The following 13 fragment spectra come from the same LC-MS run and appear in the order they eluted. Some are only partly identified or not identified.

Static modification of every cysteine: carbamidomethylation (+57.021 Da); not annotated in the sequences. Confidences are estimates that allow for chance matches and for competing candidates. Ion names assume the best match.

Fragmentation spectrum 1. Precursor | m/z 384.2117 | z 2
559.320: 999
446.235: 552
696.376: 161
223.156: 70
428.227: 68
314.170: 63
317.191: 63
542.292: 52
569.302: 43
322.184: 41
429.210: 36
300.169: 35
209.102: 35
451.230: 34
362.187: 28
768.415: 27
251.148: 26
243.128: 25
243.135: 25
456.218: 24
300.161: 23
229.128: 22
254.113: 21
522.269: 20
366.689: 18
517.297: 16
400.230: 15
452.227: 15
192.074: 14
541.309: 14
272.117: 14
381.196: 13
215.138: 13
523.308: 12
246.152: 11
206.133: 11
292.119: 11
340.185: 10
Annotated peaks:
y(2)	246.152
y(3)	317.191
y(4)	446.235
y(5)	559.320
y(6)	696.376
b(2)	209.102
b(3)	322.184
b(4)	451.230
b(5)	522.269
y(2)-NH3	229.128
y(3)-NH3	300.169
y(4)-H2O	428.227
y(4)-NH3	429.210
y(5)-H2O	541.309
y(5)-NH3	542.292
y(6)-NH3^2	340.185
internal IE-CO	215.138
internal HI-CO	223.156
internal IE	243.135
internal HI	251.148
internal IEA	314.170
Sequence: AHIEAAR [0.99]
Theoretical neutral mass: 766.4086 Da
Explained intensity: 88%
Protein match: 3-methylmercaptopropionyl-CoA dehydrogenase (CCNA_03504, A0A0H3CCF5)

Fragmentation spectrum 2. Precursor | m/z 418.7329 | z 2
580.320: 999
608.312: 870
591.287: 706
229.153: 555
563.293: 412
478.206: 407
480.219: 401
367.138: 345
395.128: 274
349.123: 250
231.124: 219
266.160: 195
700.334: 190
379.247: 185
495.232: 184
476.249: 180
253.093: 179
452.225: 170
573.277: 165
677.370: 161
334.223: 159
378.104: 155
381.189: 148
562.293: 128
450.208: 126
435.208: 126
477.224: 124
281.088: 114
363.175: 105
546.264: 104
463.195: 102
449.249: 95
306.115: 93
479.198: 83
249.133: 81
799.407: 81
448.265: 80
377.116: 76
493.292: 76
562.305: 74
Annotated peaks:
y(2)	229.153
b(2)	266.160
b(3)	381.189
b(4)	495.232
b(5)	608.312
b(2)-NH3	249.133
b(3)-H2O	363.175
b(4)-H2O	477.224
b(4)-NH3	478.206
b(5)-NH3	591.287
a(5)	580.320
internal HDNI	480.219
Sequence: KHDNIPL [0.95]
Theoretical neutral mass: 835.4552 Da
Explained intensity: 52%
Protein match: Propionyl-CoA carboxylase beta chain (CCNA_02054, A0A0H3CB02)

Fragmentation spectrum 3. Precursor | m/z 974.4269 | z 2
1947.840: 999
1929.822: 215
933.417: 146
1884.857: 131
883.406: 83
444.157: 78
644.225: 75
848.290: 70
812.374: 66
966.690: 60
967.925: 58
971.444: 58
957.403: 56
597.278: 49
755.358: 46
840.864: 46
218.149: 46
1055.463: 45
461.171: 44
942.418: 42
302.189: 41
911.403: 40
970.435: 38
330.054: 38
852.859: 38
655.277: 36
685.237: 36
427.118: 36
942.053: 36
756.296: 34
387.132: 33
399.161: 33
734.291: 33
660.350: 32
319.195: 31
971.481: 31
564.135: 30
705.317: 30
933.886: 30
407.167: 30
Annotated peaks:
y(2)	218.149
y(3)	319.195
y(5)	597.278
y(7)	755.358
y(8)	812.374
y(9)	883.406
y(10)	970.435
b(4)	461.171
b(4)-NH3	444.157
b(6)-NH3	644.225
b(8)-NH3	848.290
parent-CH4SO^2	942.418
Sequence: QGQM(+15.99)AEGM(+15.99)LSAGGTDYTAK [0.90]
Theoretical neutral mass: 1946.8350 Da
Explained intensity: 22%
Protein match: histidine kinase (cckA, A0A0H3C8Q4)

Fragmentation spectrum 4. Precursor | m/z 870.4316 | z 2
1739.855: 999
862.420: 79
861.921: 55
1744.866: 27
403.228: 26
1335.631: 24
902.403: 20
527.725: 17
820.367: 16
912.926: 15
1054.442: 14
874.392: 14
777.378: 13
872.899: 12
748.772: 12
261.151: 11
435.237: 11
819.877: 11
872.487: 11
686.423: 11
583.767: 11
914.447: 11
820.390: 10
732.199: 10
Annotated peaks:
y(3)	261.151
y(5)	403.228
y(8)	686.423
b(9)	1054.442
b(9)^2	527.725
parent-NH3^2	861.921
parent	1739.855
parent-NH3^2 iso1	862.420
Sequence: QPDRDSPEEVALAAGGK [0.60]; another sequence or form [0.40]

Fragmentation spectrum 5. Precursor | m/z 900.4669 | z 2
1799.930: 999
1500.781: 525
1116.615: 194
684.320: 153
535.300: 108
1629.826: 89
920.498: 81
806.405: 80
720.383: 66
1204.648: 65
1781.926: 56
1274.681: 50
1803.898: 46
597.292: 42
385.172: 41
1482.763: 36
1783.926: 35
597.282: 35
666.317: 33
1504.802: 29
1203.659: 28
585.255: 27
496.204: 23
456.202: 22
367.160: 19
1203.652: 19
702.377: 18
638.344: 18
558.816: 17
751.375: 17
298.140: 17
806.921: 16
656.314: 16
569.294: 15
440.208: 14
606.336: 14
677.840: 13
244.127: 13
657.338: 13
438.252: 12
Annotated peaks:
y(6)	720.383
y(11)	1203.659
y(14)	1500.781
b(6)	597.292
y(14)-H2O	1482.763
a(6)	569.294
parent	1799.930
internal AEP	298.140
Sequence: DALAEPLALEGRFGQGR [0.60]; another sequence or form [0.40]

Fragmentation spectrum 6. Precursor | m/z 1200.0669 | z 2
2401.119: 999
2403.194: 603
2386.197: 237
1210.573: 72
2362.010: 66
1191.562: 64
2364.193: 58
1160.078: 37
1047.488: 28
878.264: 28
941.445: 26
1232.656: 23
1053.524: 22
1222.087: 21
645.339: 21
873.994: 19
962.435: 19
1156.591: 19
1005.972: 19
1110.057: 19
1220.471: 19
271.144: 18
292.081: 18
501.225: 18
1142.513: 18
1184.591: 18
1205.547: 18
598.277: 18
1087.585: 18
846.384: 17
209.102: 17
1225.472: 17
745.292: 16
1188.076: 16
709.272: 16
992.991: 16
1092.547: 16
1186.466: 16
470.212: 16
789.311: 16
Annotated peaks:
y(4)	501.225
y(11)	1142.513
b(2)	209.102
b(4)	470.212
b(6)	598.277
b(8)	846.384
b(20)-NH3^2	941.445
parent-NH3^2	1191.562
Sequence: HANFAGTFPTGGVLAVAGDDHGCK [0.90]
Theoretical neutral mass: 2398.1124 Da
Explained intensity: 7%
Protein match: 2-oxoacid ferredoxin oxidoreductase Vor (vor, A0A0H3CCR2)

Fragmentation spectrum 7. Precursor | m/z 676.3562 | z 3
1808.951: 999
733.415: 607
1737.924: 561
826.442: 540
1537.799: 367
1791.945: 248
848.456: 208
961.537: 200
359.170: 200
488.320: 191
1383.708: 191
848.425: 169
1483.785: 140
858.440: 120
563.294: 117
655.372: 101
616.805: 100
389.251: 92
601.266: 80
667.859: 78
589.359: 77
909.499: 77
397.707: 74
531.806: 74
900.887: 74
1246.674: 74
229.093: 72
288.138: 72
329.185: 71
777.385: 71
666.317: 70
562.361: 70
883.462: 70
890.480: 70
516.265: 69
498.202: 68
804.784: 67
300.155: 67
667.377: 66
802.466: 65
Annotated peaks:
y(3)	389.251
y(4)	488.320
y(5)	589.359
y(7)	733.415
y(8)	848.456
y(9)	961.537
y(12)	1246.674
y(13)	1383.708
y(15)	1537.799
y(17)	1737.924
y(18)	1808.951
y(18)-NH3	1791.945
b(4)-H2O	359.170
Sequence: AFASLGPHGVEIDGSTVTLR [0.99]
Theoretical neutral mass: 2026.0484 Da
Explained intensity: 60%
Protein match: CRP-family transcription regulator FtrB (ftrB, A0A0H3C866)

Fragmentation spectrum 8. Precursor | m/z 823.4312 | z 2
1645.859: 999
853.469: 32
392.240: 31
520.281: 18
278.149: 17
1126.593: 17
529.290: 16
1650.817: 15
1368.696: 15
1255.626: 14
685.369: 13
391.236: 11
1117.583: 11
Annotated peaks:
y(2)	278.149
y(3)	391.236
y(4)	520.281
y(10)	1117.583
b(5)	529.290
b(9)	853.469
b(11)	1126.593
b(12)	1255.626
b(13)	1368.696
y(12)-NH3^2	685.369
parent	1645.859
Sequence: MAGLRPAGVICEIMK [0.90]
Theoretical neutral mass: 1644.8514 Da
Explained intensity: 96%
Protein match: Multifunctional fusion protein (ribA, A0A0H3C6U2)

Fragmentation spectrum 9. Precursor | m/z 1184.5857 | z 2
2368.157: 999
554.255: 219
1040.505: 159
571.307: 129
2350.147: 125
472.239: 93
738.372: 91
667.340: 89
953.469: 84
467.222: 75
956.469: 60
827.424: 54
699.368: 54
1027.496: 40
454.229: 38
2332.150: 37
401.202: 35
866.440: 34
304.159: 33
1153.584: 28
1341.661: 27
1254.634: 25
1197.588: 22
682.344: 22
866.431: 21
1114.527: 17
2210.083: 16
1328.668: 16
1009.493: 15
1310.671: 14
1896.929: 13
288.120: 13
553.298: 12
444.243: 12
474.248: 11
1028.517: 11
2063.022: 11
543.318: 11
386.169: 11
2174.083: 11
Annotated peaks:
y(2)	304.159
y(3)	467.222
y(4)	554.255
y(5)	667.340
y(6)	738.372
y(7)	866.440
y(8)	953.469
y(9)	1040.505
y(10)	1153.584
y(11)	1254.634
y(12)	1341.661
y(17)	1896.929
y(20)	2210.083
b(3)	288.120
b(4)	401.202
b(5)	472.239
b(6)	571.307
b(7)	699.368
b(8)	827.424
b(9)	956.469
b(10)	1027.496
b(11)	1114.527
b(13)	1328.668
y(19)-H2O	2063.022
b(5)-H2O	454.229
b(6)-H2O	553.298
b(7)-NH3	682.344
b(10)-H2O	1009.493
b(12)-H2O	1197.588
b(13)-H2O	1310.671
a(5)	444.243
parent	2368.157
internal QQE	386.169
Sequence: SAELAVQQEASTLSSQALSYER [0.99]
Theoretical neutral mass: 2367.1554 Da
Explained intensity: 92%
Protein match: Type I secretion protein CdzB, adaptor (cdzB, A0A0H3C5E3)

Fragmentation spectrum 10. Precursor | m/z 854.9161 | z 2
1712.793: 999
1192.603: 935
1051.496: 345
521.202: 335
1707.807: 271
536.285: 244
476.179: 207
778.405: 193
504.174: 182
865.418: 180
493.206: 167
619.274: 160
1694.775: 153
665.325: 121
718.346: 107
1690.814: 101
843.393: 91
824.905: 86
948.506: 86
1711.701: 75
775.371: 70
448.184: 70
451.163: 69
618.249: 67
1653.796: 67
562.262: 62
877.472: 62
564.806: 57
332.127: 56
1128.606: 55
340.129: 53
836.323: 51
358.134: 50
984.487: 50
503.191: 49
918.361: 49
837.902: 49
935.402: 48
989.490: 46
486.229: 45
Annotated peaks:
y(5)	562.262
y(6)	619.274
y(7)	718.346
y(8)	865.418
y(9)	1051.496
Sequence: LSTADGIWFVGGDQSR [0.90]
Theoretical neutral mass: 1707.8216 Da
Explained intensity: 14%
Protein match: Cyanophycinase (CCNA_00613, A0A0H3C454)

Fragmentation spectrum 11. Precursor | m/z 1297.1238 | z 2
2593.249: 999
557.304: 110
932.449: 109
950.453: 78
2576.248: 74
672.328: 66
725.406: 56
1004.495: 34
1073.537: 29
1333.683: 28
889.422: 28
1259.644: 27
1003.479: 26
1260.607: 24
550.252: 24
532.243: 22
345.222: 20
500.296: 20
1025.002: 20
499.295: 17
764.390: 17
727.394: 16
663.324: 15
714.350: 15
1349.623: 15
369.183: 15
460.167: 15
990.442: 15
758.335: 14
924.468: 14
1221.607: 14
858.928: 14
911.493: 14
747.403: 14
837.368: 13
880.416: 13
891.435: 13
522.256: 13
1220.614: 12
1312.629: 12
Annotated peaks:
y(3)	345.222
y(5)	557.304
y(6)	672.328
y(8)	932.449
y(9)	1003.479
b(5)	550.252
b(6)	663.324
b(7)	764.390
b(9)	950.453
b(14)	1349.623
b(4)-H2O	369.183
b(5)-H2O	532.243
a(5)	522.256
Sequence: GDTLYLTDAPGGGMQIAPYDPDVAR [0.90]
Theoretical neutral mass: 2592.2166 Da
Explained intensity: 25%
Protein match: SpoVT-AbrB family transcription factor, phd antitoxin (phd, A0A0H3CF14)
Likely interfering peptide: TTTQSAGEITGNVLFYNAPEPLNR, 2+, precursor 1297.14. Ions: y(4) 499.295, b(9) 889.422, y(9) 1073.537, y(10) 1220.614, b(13) 1260.607, y(11) 1333.683

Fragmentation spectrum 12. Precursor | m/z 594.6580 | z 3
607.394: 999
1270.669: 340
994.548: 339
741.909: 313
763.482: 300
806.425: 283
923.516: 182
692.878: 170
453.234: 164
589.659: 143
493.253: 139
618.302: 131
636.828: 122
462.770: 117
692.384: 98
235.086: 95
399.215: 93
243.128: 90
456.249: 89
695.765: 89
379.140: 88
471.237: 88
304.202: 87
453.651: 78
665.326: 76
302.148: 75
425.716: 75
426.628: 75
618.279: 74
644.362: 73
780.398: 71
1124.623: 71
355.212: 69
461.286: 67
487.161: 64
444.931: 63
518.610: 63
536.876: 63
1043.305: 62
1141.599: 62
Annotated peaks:
y(5)	607.394
y(5)^2	304.202
y(7)	763.482
y(8)	923.516
y(9)	994.548
y(10)	1141.599
y(11)	1270.669
y(12)^2	692.384
y(13)^2	741.909
y(14)^2	806.425
internal PHLL	461.286
Sequence: GLEVIEFACGVPHLLK [0.99]
Theoretical neutral mass: 1780.9546 Da
Explained intensity: 53%
Protein match: methylmalonate-semialdehyde dehydrogenase (CoA acylating) (iolA, A0A0H3C960)

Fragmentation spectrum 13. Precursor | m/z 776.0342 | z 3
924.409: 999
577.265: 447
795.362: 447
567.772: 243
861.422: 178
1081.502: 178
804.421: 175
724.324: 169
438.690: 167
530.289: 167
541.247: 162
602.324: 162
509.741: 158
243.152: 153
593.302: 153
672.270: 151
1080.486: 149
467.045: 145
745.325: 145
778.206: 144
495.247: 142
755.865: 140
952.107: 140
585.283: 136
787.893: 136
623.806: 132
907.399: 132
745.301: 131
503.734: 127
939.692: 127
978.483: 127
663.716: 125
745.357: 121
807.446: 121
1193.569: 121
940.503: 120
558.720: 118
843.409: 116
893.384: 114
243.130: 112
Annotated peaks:
y(5)	577.265
y(6)	724.324
y(7)	795.362
y(8)	924.409
y(10)	1080.486
y(11)	1193.569
b(7)	745.301
b(11)^2	623.806
y(9)-NH3^2	503.734
Sequence: GSDRAEEFLQLGVEAFETGDR [0.90]
Theoretical neutral mass: 2325.0873 Da
Explained intensity: 38%
Protein match: ATP phosphoribosyltransferase regulatory subunit (CCNA_03627, A0A0H3CDV1)

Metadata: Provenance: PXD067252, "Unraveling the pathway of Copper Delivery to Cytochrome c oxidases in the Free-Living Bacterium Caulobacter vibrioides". The sample comes from Caulobacter vibrioides NA1000. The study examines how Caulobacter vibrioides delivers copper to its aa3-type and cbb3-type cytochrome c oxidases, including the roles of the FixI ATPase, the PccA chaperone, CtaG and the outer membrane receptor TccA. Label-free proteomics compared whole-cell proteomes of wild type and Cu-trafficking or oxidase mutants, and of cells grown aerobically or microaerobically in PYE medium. Sample conditions: strain: NA1000; material: whole cells. Protease used: trypsin. Instrument: timsTOF Pro.